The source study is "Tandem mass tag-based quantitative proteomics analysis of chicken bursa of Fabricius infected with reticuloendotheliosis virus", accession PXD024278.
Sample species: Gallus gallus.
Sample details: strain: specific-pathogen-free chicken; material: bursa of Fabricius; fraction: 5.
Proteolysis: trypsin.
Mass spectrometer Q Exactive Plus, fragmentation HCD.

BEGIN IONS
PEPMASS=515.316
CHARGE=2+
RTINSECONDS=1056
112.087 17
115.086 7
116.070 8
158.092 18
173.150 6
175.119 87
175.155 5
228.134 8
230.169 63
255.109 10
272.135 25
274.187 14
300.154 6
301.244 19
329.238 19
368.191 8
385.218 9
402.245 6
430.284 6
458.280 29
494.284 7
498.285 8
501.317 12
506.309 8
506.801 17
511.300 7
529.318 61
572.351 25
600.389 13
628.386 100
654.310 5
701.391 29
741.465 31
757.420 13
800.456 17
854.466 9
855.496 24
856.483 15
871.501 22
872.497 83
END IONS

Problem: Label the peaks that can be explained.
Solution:
- y1+ +R, 175.119
- y3+ +LN, 402.245
- y4+ +V, 501.317
- y5+ +A, 572.351
- y6+ +E, 701.391
- b1+ +[TMT6plex]-V, 329.238
- b2+ +E, 458.280
- b3+ +A, 529.318
- b4+ +V, 628.386
- b5+ +L, 741.465
- y1-NH3+, 158.092
- y2-NH3+, 272.135
- y3-NH3+, 385.218
- a1+, 301.244
- a2+, 430.284
- a4+, 600.389
- prec-H2O++, 506.309
- prec-NH3++, 506.801
- int. LN, 228.134
- int. EAV, 300.154
- immonium R-NH3, 112.087
- whole tag, 230.169

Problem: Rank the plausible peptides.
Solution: [TMT6plex]-VEAVLNR [0.99]